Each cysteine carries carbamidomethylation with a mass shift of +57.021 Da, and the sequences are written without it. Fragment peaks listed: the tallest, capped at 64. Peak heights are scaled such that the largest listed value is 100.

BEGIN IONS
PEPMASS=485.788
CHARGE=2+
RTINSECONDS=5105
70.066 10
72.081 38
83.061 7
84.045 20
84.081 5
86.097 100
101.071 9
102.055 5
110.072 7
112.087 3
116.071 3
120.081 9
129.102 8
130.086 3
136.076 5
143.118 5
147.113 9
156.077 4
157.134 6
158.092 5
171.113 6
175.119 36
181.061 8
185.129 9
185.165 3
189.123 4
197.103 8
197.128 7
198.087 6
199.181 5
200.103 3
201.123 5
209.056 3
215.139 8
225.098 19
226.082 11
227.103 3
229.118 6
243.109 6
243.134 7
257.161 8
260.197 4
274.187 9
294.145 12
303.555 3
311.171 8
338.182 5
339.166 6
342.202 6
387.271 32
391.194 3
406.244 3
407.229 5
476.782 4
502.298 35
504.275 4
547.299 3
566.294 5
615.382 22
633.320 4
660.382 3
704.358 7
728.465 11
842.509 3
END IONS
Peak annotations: V immonium (72.081); Q-NH3 immonium (84.045); L/I immonium (86.097); a1 (101.071); R-NH3 immonium (112.087); y1-NH3 (158.092); y1 (175.119); int. LD-CO (201.123); b2-H2O (225.098); b2-NH3 (226.082); int. LD (229.118); b2 (243.109); y2-NH3 (257.161); y2 (274.187); b3-H2O (338.182); b3-NH3 (339.166); int. LLD (342.202); y3 (387.271); prec-H2O^2+ (476.782); y4 (502.298); b5-H2O (566.294); y5 (615.382); y6 (728.465); y7 (842.509)
Peptide candidates:
1. QNLLDLVR (prob. 99%)
PTMs: none; Molecular formula: C42H75N13O13; Monoisotopic mass: 969.5607 Da; Intensity explained: 64%; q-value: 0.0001; Protein: Energy-coupling factor transporter ATP-binding protein EcfA1 (ecfA1, Q99S47); Residues: 179-186
Probable co-eluting peptide: QAGVGAAVVAELSER (3+, m/z 486.26): b2 (200.103); y3 (391.194); y4 (504.275); y5 (633.320); y6 (704.358)

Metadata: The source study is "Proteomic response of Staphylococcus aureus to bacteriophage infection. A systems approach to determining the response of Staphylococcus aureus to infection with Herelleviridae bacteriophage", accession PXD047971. The specimen is from Staphylococcus aureus. Sample conditions: strain: SA191REV (sequence type 239); material: cells; medium: LB. Protease for the digest: trypsin. Which instrument? Q Exactive HF.